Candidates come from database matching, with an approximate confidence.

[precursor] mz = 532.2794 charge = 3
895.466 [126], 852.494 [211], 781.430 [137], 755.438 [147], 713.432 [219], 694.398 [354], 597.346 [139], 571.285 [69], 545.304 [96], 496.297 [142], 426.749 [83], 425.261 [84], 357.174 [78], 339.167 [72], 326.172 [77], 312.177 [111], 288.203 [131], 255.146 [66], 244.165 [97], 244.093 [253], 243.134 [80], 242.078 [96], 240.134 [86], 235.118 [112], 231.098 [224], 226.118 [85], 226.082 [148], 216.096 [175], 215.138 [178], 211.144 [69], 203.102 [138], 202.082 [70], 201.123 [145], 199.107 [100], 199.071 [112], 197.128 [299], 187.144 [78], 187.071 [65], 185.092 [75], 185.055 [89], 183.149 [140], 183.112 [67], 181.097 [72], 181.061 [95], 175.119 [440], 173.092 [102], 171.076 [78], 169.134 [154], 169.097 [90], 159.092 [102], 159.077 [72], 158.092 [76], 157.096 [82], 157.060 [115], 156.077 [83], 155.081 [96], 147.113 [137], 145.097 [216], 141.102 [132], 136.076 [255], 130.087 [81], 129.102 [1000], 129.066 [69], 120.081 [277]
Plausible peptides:
- NEITELNSPTALHR [confident, 99%]
Mods: none; Intensity explained: 26%; Bond coverage: 10 of 13; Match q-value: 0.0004
Marked peaks: 158.092 is y1-NH3, 175.119 is y1, 216.096 is a2, 226.082 is b2-H2O, 244.093 is b2, 312.177 is y2, 339.167 is b3-H2O, 357.174 is b3, 425.261 is y3, 496.297 is y4, 597.346 is y5, 694.398 is y6, 781.430 is y7, 895.466 is y8

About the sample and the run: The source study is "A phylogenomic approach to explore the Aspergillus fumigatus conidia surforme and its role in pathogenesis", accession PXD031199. Conditions of this sample: material: conidial surface peptides (trypsin shaving); medium: potato dextrose agar. The digest was prepared with trypsin. The instrument in this experiment was Q Exactive HF.